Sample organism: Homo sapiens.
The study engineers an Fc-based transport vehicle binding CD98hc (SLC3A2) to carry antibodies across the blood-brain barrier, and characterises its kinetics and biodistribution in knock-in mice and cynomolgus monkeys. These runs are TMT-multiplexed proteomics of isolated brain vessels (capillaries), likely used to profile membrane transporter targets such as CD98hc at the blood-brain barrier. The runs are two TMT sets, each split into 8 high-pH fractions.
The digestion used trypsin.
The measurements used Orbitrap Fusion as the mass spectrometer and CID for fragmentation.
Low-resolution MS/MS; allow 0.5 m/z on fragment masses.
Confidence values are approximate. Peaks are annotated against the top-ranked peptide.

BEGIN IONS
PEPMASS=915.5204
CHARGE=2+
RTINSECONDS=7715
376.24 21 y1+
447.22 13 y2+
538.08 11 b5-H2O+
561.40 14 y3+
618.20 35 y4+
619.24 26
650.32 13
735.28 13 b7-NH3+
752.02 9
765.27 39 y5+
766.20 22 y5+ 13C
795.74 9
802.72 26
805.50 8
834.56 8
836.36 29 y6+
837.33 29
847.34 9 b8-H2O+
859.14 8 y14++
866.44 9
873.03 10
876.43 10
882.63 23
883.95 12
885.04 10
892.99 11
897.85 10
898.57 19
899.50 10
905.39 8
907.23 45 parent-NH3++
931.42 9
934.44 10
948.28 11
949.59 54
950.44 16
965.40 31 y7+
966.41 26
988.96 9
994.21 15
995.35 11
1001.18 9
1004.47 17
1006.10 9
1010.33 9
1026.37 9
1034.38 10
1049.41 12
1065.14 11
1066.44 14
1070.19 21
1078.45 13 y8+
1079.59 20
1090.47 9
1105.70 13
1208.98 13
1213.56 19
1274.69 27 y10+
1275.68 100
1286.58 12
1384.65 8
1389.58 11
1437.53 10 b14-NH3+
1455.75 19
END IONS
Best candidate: LLQSNPVLEAFGNAK[+229.1629]
Est. probability: 0.99
PTMs: a TMT 6/10/11-plex tag on K15 | Formula: C80[13C]4H137N20[15N]O24 | Cleavages seen: 10 of 14 | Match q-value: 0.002 | Residues whose order the peaks leave open: L2-N5, P6-V7